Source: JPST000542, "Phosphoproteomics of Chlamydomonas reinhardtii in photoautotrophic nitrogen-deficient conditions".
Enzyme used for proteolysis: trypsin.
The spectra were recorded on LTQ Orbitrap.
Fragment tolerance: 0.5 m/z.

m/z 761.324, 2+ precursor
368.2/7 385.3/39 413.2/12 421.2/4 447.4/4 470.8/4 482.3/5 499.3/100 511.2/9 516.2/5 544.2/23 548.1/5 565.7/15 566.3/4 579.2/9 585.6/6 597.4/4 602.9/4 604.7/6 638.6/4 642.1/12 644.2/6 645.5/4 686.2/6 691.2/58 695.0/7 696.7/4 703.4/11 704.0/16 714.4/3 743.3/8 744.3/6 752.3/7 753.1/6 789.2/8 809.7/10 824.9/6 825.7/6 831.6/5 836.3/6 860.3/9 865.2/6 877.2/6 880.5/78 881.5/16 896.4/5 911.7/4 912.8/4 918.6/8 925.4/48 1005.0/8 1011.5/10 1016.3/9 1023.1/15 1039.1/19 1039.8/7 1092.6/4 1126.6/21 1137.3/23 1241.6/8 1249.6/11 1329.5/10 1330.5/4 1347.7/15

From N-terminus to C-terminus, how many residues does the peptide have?
12 amino acid residues.

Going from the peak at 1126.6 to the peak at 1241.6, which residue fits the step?
gap=115.0; residue=aspartate (D); residue mass=115.0

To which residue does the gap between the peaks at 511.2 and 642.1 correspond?
The gap equals 130.9 and corresponds to methionine (M), which has a residue mass of 131.0.

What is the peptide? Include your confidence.
S[+79.9663]IDDMFAYNPIR
Posterior probability: 99%

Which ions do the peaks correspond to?
m/z 385.3: y3
m/z 413.2: b4-H3PO4
m/z 482.3: y4-NH3
m/z 499.3: y4
m/z 511.2: b4
m/z 544.2: b5-H3PO4
m/z 642.1: b5
m/z 691.2: b6-H3PO4
m/z 752.3: prec-H2O^2
m/z 789.2: b6
m/z 860.3: b7
m/z 880.5: y7
m/z 881.5: y7 isotope
m/z 925.4: b8-H3PO4
m/z 1011.5: y8
m/z 1126.6: y9
m/z 1137.3: b9
m/z 1241.6: y10
m/z 1249.6: b11-H3PO4
m/z 1329.5: b11-H2O
m/z 1347.7: b11

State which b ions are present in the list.
b4, b5, b6, b7, b9 and b11.

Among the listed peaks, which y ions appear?
y3, y4, y7, y8, y9 and y10.

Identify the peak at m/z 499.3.
That peak, m/z 499.3, is y4: the last 4 residues (NPIR), charge 1+.